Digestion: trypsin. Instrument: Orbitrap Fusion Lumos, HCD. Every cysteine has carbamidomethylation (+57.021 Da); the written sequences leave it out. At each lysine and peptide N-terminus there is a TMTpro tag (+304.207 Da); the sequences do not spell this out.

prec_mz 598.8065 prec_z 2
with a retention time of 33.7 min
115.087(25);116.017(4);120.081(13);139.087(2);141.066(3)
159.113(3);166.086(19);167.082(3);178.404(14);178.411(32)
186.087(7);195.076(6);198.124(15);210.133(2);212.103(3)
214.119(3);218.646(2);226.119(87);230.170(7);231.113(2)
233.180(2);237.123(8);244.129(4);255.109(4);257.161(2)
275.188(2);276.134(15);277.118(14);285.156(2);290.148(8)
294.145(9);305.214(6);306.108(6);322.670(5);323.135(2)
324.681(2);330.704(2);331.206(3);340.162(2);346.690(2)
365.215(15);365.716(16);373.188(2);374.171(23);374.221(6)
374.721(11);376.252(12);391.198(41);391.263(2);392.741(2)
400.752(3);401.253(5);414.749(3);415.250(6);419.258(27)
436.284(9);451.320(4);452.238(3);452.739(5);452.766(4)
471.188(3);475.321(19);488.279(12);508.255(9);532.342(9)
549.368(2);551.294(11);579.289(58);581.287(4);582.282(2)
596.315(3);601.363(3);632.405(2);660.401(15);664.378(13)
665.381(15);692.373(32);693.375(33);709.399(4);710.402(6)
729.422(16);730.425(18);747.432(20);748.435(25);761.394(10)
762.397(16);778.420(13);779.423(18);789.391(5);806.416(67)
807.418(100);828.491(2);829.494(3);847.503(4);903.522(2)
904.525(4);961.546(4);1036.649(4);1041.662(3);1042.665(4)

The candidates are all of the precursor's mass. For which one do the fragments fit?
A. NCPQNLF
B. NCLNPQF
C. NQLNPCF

Best fit: B
The number of matched b and y ions is 3 for A, 7 for B and 3 for C.

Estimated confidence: 99%
Peak annotations: 166.086 (y_1) | 294.145 (y_2) | 391.198 (y_3) | 419.258 (b_1) | 579.289 (b_2) | 692.373 (b_3) | 806.416 (b_4) | 276.134 (y_2-H2O) | 277.118 (y_2-NH3) | 373.188 (y_3-H2O) | 374.171 (y_3-NH3) | 789.391 (b_4-NH3) | 391.263 (a_1) | 551.294 (a_2) | 664.378 (a_3) | 778.420 (a_4) | 340.162 (internal NPQ) | 120.081 (imm F) | 305.214 (tag ion)